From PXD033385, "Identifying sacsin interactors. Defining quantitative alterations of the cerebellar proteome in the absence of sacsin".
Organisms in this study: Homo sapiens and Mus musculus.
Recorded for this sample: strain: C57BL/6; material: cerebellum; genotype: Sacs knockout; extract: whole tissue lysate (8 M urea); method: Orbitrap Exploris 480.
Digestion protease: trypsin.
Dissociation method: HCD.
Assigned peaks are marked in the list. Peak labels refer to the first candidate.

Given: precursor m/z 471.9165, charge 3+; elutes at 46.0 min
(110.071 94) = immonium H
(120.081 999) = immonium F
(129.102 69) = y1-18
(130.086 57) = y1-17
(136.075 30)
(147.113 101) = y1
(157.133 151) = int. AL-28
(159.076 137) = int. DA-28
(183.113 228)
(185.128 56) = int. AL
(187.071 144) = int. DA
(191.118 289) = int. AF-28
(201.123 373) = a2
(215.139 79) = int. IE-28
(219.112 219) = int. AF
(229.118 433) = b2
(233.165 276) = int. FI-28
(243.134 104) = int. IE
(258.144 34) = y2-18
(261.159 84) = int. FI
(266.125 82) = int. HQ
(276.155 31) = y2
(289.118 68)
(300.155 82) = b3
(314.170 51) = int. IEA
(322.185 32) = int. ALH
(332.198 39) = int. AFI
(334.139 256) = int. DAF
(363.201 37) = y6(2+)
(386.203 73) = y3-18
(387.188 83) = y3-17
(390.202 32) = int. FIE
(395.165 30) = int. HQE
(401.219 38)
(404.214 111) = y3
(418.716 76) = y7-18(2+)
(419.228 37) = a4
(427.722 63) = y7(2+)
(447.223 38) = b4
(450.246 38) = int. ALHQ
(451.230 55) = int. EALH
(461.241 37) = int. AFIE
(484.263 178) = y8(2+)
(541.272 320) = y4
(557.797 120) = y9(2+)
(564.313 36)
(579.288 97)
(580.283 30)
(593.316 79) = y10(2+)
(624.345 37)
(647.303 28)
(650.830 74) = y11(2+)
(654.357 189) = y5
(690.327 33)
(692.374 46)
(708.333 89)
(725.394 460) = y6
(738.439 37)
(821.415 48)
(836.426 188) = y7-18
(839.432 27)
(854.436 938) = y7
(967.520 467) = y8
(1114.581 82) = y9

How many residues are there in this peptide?
The peptide has 12 residues.

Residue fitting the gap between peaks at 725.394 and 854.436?
Between the peaks lies a gap of 129.042, matching glutamate (E), for which the residue mass is 129.043.

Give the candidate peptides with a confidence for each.
LDAFIEALHQEK - 0.99